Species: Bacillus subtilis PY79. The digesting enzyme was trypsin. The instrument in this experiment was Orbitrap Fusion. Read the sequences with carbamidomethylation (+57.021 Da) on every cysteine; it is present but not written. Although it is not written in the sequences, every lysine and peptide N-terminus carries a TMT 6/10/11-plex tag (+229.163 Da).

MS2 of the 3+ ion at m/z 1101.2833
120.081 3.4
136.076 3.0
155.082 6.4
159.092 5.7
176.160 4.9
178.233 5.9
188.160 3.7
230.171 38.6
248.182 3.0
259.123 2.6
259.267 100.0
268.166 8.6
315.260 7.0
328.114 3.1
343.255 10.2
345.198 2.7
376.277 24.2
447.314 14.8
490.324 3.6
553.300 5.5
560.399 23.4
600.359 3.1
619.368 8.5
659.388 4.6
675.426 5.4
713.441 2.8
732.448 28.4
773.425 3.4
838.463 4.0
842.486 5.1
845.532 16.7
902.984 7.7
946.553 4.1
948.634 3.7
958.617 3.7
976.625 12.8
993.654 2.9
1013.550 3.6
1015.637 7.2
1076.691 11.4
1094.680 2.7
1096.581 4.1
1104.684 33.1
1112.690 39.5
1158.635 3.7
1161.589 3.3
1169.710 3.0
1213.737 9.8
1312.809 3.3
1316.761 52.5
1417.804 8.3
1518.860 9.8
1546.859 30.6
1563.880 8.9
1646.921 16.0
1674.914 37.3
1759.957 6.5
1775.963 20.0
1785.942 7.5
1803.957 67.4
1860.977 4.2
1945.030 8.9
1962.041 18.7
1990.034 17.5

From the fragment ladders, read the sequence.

The precursor ion at m/z 1101.2833 carries charge 3+, so its neutral mass is 3300.828 Da.

Beginning at water plus a proton (19.018), read the y ions from the C-terminus:
y1 376.277: +357.259 = K(+229.16)
y2 447.314: +71.037 = A
y3 560.399: +113.085 = L/I
y4 675.426: +115.027 = D
y5 732.448: +57.022 = G
y6 845.532: +113.084 = L/I
y7 958.617: +113.085 = L/I
y8 1015.637: +57.020 = G
y9 1112.690: +97.053 = P
y10 1213.737: +101.047 = T
y11 1312.809: +99.072 = V
Interval from the last y ion to the full peptide (MH+): 1989.03 = residues left unassigned

b ions read from the N-terminal end; the starting point is a proton (1.007):
b1 343.255: +342.248 = L/I with the terminal +229.16
b2 490.324: +147.069 = F
b3 619.368: +129.044 = E
b4 976.625: +357.257 = K(+229.16)
b5 1104.684: +128.059 = Q
b7 1316.761: +212.077 = possibly D + P
b8 1417.804: +101.043 = T
b9 1546.859: +129.055 = E
b10 1674.914: +128.055 = Q
b11 1803.957: +129.043 = E
b12 1990.034: +186.077 = W

Combined: LFEKQ{212.077}TEQEWVTPGLLGDLAK. These steps give only the mass of each gap. L stands for leucine or isoleucine, which have the same mass.

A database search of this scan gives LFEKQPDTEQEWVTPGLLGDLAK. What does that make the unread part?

PD accounts for the 212.077 gap (calc. 212.080).
Peptide mass: 3300.821 Da (calculated).

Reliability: 99%
Peak assignments: 376.277 [y1] | 447.314 [y2] | 560.399 [y3] | 675.426 [y4] | 732.448 [y5] | 845.532 [y6] | 958.617 [y7] | 1015.637 [y8] | 1112.690 [y9] | 1213.737 [y10] | 1312.809 [y11] | 343.255 [b1] | 490.324 [b2] | 619.368 [b3] | 976.625 [b4] | 1104.684 [b5] | 1316.761 [b7] | 1417.804 [b8] | 1546.859 [b9] | 1674.914 [b10] | 1803.957 [b11] | 1990.034 [b12] | 1094.680 [y9-H2O] | 1785.942 [b11-H2O] | 315.260 [a1] | 948.634 [a4] | 1076.691 [a5] | 1518.860 [a9] | 1646.921 [a10] | 1775.963 [a11] | 1962.041 [a12] | 155.082 [int. PG] | 268.166 [int. PGL] | 553.300 [int. PGLLGD] | 120.081 [F immonium] | 159.092 [W immonium] | 230.171 [tag ion]